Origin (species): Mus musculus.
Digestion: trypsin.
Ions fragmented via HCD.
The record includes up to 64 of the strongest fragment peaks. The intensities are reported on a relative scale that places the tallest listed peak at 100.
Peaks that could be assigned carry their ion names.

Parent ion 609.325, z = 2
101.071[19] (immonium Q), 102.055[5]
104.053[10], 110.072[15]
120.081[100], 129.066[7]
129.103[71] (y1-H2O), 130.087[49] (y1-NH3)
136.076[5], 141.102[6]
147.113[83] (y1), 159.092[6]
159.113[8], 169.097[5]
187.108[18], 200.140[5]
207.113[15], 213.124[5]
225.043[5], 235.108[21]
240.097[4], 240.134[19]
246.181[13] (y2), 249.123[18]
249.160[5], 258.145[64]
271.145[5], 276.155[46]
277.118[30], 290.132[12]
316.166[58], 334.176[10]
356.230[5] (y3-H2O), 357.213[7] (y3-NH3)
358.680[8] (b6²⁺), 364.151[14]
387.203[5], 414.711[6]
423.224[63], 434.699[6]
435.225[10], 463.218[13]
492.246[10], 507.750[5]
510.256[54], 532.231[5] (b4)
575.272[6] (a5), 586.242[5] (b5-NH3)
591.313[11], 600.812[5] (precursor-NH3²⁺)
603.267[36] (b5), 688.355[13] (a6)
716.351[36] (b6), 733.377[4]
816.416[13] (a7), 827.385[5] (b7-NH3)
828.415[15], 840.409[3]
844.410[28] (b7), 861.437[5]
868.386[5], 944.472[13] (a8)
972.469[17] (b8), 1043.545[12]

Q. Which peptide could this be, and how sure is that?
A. RQC(+57.02)SALQQVK
Confidence in the match: secure

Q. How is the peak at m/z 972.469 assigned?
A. The ion observed at m/z 972.469 is b8. It represents the first 8 residues (RQCSALQQ), charge 1+.

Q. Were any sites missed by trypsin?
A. Yes: after R1 (1 in all).

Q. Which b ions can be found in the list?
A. b4, b5, b6, b7 and b8.